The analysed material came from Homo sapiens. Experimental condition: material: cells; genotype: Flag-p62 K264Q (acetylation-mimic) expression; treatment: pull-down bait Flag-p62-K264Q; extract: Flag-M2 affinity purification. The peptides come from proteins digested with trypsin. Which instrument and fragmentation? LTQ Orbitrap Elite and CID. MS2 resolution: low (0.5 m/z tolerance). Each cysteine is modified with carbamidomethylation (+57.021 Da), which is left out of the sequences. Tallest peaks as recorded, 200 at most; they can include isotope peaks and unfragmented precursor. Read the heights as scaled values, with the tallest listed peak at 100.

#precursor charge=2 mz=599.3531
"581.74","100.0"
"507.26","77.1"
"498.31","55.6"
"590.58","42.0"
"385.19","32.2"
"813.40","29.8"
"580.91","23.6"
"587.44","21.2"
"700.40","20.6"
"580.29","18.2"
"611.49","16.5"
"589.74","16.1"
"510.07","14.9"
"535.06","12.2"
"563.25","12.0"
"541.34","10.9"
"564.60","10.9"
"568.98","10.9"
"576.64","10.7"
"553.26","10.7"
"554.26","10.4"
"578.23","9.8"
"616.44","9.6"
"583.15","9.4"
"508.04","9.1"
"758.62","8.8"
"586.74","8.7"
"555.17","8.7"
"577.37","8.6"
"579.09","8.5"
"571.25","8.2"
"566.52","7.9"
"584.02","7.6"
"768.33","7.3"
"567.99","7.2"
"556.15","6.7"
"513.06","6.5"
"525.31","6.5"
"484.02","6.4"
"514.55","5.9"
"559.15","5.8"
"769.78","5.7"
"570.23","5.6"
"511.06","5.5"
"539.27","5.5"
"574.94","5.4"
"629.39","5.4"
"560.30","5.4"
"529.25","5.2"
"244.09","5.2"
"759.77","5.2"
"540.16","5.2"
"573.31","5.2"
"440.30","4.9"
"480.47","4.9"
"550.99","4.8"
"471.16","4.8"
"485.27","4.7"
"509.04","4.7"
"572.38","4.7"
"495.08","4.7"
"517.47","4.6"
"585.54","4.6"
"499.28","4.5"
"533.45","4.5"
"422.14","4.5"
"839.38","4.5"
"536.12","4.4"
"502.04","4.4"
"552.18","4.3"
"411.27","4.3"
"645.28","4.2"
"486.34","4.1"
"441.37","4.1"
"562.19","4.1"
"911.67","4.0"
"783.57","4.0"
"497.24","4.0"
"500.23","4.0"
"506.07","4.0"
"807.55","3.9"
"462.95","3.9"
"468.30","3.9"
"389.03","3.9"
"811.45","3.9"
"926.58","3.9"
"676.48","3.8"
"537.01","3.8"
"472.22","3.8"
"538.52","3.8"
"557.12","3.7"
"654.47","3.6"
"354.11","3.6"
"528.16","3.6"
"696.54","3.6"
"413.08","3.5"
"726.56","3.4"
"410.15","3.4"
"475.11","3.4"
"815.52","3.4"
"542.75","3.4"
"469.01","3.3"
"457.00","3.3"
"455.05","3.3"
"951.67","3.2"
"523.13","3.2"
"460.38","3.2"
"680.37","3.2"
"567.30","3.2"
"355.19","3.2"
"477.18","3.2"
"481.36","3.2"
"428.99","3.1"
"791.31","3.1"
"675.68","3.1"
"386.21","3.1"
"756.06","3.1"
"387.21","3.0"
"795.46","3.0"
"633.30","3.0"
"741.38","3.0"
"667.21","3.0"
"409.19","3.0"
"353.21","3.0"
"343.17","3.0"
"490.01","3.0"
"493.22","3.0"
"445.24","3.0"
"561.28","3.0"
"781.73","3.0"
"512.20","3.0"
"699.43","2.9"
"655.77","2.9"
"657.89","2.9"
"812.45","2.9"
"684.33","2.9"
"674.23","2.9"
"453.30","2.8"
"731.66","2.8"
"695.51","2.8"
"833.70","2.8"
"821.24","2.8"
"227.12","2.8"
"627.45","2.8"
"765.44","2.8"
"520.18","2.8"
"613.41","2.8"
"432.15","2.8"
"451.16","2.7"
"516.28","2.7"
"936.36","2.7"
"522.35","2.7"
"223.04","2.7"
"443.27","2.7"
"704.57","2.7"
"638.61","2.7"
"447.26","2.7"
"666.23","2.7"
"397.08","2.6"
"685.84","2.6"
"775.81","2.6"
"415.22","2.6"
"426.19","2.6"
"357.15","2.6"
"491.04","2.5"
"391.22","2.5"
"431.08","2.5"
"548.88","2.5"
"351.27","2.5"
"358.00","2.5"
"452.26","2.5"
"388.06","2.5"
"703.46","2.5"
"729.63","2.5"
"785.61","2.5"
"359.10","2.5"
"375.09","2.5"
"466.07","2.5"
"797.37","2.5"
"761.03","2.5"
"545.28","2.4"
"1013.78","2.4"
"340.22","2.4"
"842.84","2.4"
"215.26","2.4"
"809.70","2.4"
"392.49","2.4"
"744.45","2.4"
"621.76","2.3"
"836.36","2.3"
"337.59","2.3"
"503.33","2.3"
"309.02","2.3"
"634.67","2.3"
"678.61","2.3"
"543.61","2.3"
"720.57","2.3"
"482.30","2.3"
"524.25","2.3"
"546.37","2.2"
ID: [Formyl]-GVPTGFILPIR
Estimated confidence: good
Could also be: none
Modified residues: formylation on the N-terminus
Explained intensity: 25%
Cleavages seen: 5 of 10
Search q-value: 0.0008
Source protein: C-1-tetrahydrofolate synthase, cytoplasmic (MTHFD1, P11586)
Species: Homo sapiens
Fragment matches: 385.19 (y3), 386.21 (y3 iso1), 498.31 (y4), 499.28 (y4 iso1), 507.26 (y9^2), 587.44 (b6), 590.58 (precursor-H2O^2), 611.49 (y5), 700.40 (b7), 758.62 (y6), 759.77 (y6 iso1), 813.40 (b8)